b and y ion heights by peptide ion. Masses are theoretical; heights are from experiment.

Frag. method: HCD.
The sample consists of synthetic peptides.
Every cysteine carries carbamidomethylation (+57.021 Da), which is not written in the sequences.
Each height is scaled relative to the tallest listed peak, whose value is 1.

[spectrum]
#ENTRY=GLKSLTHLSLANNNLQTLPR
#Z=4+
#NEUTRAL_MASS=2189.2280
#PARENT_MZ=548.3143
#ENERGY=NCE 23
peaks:
peak_mz: 171.1128, rel: 0.012, annotation: b2
peak_mz: 175.1190, rel: 0.039, annotation: y1
peak_mz: 272.1717, rel: 0.207, annotation: y2
peak_mz: 307.6847, rel: 0.061, annotation: y5(2+)
peak_mz: 364.2267, rel: 0.115, annotation: y6(2+)
peak_mz: 369.2189, rel: 0.014, annotation: b7(2+)
peak_mz: 385.2558, rel: 0.142, annotation: y3
peak_mz: 425.7609, rel: 0.042, annotation: b8(2+)
peak_mz: 450.5894, rel: 0.049, annotation: b13(3+)
peak_mz: 486.3035, rel: 0.673, annotation: y4
peak_mz: 488.6037, rel: 0.346, annotation: b14(3+)
peak_mz: 525.8190, rel: 0.138, annotation: b10(2+)
peak_mz: 526.2984, rel: 0.164, annotation: b15(3+)
peak_mz: 535.2911, rel: 0.089, annotation: y9(2+)
peak_mz: 561.3375, rel: 0.160, annotation: b11(2+)
peak_mz: 602.6671, rel: 0.042, annotation: b17(3+)
peak_mz: 614.3621, rel: 0.987, annotation: y5
peak_mz: 618.3589, rel: 0.261, annotation: b12(2+)
peak_mz: 675.3804, rel: 0.468, annotation: b13(2+)
peak_mz: 727.4461, rel: 0.217, annotation: y6
peak_mz: 732.4019, rel: 1.000, annotation: b14(2+)
peak_mz: 788.9439, rel: 0.129, annotation: b15(2+)
peak_mz: 1121.6677, rel: 0.015, annotation: b11

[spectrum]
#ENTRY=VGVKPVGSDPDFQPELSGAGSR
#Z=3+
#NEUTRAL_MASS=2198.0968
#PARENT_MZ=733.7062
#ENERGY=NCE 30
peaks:
peak_mz: 157.0972, rel: 0.018, annotation: b2
peak_mz: 175.1190, rel: 0.018, annotation: y1
peak_mz: 256.1656, rel: 0.017, annotation: b3
peak_mz: 262.1510, rel: 0.005, annotation: y2
peak_mz: 319.1725, rel: 0.024, annotation: y3
peak_mz: 324.1772, rel: 0.003, annotation: y7(2+)
peak_mz: 384.2605, rel: 0.021, annotation: b4
peak_mz: 390.2096, rel: 0.015, annotation: y4
peak_mz: 420.2347, rel: 0.025, annotation: b9(2+)
peak_mz: 437.2249, rel: 0.394, annotation: y9(2+)
peak_mz: 447.2310, rel: 0.084, annotation: y5
peak_mz: 468.7611, rel: 0.010, annotation: b10(2+)
peak_mz: 481.3133, rel: 0.011, annotation: b5
peak_mz: 501.2542, rel: 0.004, annotation: y10(2+)
peak_mz: 526.2745, rel: 0.092, annotation: b11(2+)
peak_mz: 534.2631, rel: 0.170, annotation: y6
peak_mz: 580.3817, rel: 0.050, annotation: b6
peak_mz: 599.8088, rel: 0.049, annotation: b12(2+)
peak_mz: 637.4032, rel: 0.017, annotation: b7
peak_mz: 647.3471, rel: 0.175, annotation: y7
peak_mz: 663.8381, rel: 0.039, annotation: b13(2+)
peak_mz: 680.8282, rel: 0.023, annotation: y13(2+)
peak_mz: 712.3644, rel: 0.005, annotation: b14(2+)
peak_mz: 724.4352, rel: 0.032, annotation: b8
peak_mz: 776.3897, rel: 0.078, annotation: y8
peak_mz: 776.8857, rel: 0.006, annotation: b15(2+)
peak_mz: 839.4622, rel: 0.249, annotation: b9
peak_mz: 873.4424, rel: 1.000, annotation: y9
peak_mz: 908.4290, rel: 0.004, annotation: y18(2+)
peak_mz: 1001.5010, rel: 0.062, annotation: y10
peak_mz: 1051.5419, rel: 0.184, annotation: b11
peak_mz: 1148.5695, rel: 0.019, annotation: y11
peak_mz: 1198.6102, rel: 0.071, annotation: b12
peak_mz: 1263.5964, rel: 0.007, annotation: y12
peak_mz: 1326.6688, rel: 0.073, annotation: b13
peak_mz: 1360.6492, rel: 0.004, annotation: y13

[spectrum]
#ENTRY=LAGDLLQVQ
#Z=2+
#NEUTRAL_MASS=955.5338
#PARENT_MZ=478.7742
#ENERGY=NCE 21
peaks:
peak_mz: 147.0764, rel: 1.000, annotation: y1
peak_mz: 185.1284, rel: 0.102, annotation: b2
peak_mz: 242.1499, rel: 0.026, annotation: b3
peak_mz: 246.1448, rel: 0.600, annotation: y2
peak_mz: 357.1768, rel: 0.167, annotation: b4
peak_mz: 374.2034, rel: 0.224, annotation: y3
peak_mz: 470.2609, rel: 0.226, annotation: b5
peak_mz: 487.2875, rel: 0.139, annotation: y4
peak_mz: 583.3450, rel: 0.194, annotation: b6
peak_mz: 600.3715, rel: 0.039, annotation: y5
peak_mz: 711.4036, rel: 0.493, annotation: b7
peak_mz: 772.4199, rel: 0.051, annotation: y7
peak_mz: 810.4720, rel: 0.425, annotation: b8

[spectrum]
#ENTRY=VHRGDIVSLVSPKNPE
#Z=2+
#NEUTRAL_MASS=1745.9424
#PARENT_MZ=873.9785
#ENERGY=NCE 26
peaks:
peak_mz: 245.1132, rel: 0.135, annotation: y2
peak_mz: 359.1561, rel: 0.074, annotation: y3
peak_mz: 393.2357, rel: 0.016, annotation: b3
peak_mz: 432.7379, rel: 0.010, annotation: b8(2+)
peak_mz: 487.2511, rel: 0.021, annotation: y4
peak_mz: 489.2800, rel: 0.018, annotation: b9(2+)
peak_mz: 538.8142, rel: 0.019, annotation: b10(2+)
peak_mz: 565.2841, rel: 0.038, annotation: b5
peak_mz: 582.3302, rel: 0.025, annotation: b11(2+)
peak_mz: 584.3038, rel: 0.171, annotation: y5
peak_mz: 630.8566, rel: 0.007, annotation: b12(2+)
peak_mz: 671.3359, rel: 0.136, annotation: y6
peak_mz: 678.3682, rel: 0.025, annotation: b6
peak_mz: 694.9041, rel: 0.131, annotation: b13(2+)
peak_mz: 751.9255, rel: 1.000, annotation: b14(2+)
peak_mz: 755.9149, rel: 0.009, annotation: y14(2+)
peak_mz: 770.4043, rel: 0.022, annotation: y7
peak_mz: 777.4366, rel: 0.061, annotation: b7
peak_mz: 800.4519, rel: 0.048, annotation: b15(2+)
peak_mz: 824.4443, rel: 0.010, annotation: y15(2+)
peak_mz: 864.4686, rel: 0.029, annotation: b8
peak_mz: 883.4883, rel: 0.014, annotation: y8
peak_mz: 970.5204, rel: 0.030, annotation: y9
peak_mz: 977.5527, rel: 0.057, annotation: b9
peak_mz: 1069.5887, rel: 0.008, annotation: y10
peak_mz: 1076.6211, rel: 0.245, annotation: b10
peak_mz: 1163.6531, rel: 0.263, annotation: b11
peak_mz: 1182.6729, rel: 0.021, annotation: y11
peak_mz: 1354.7213, rel: 0.008, annotation: y13
peak_mz: 1388.8009, rel: 0.086, annotation: b13
peak_mz: 1502.8438, rel: 0.049, annotation: b14
peak_mz: 1510.8224, rel: 0.008, annotation: y14

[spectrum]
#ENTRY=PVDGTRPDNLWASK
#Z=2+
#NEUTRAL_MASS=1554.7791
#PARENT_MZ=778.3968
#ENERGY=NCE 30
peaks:
peak_mz: 147.1128, rel: 0.348, annotation: y1
peak_mz: 197.1284, rel: 0.172, annotation: b2
peak_mz: 234.1448, rel: 1.000, annotation: y2
peak_mz: 305.1819, rel: 0.660, annotation: y3
peak_mz: 312.1554, rel: 0.147, annotation: b3
peak_mz: 369.1768, rel: 0.020, annotation: b4
peak_mz: 476.7278, rel: 0.074, annotation: b9(2+)
peak_mz: 491.2613, rel: 0.255, annotation: y4
peak_mz: 533.2698, rel: 0.132, annotation: b10(2+)
peak_mz: 622.8228, rel: 0.194, annotation: y11(2+)
peak_mz: 626.3256, rel: 0.153, annotation: b6
peak_mz: 661.8280, rel: 0.064, annotation: b12(2+)
peak_mz: 705.3441, rel: 0.049, annotation: b13(2+)
peak_mz: 718.3882, rel: 0.140, annotation: y6
peak_mz: 723.3784, rel: 0.093, annotation: b7
peak_mz: 838.4053, rel: 0.220, annotation: b8
peak_mz: 930.4680, rel: 0.048, annotation: y8
peak_mz: 952.4483, rel: 0.119, annotation: b9
peak_mz: 1065.5323, rel: 0.290, annotation: b10
peak_mz: 1244.6382, rel: 0.033, annotation: y11
peak_mz: 1251.6117, rel: 0.116, annotation: b11
peak_mz: 1322.6488, rel: 0.086, annotation: b12
peak_mz: 1359.6652, rel: 0.022, annotation: y12
peak_mz: 1409.6808, rel: 0.024, annotation: b13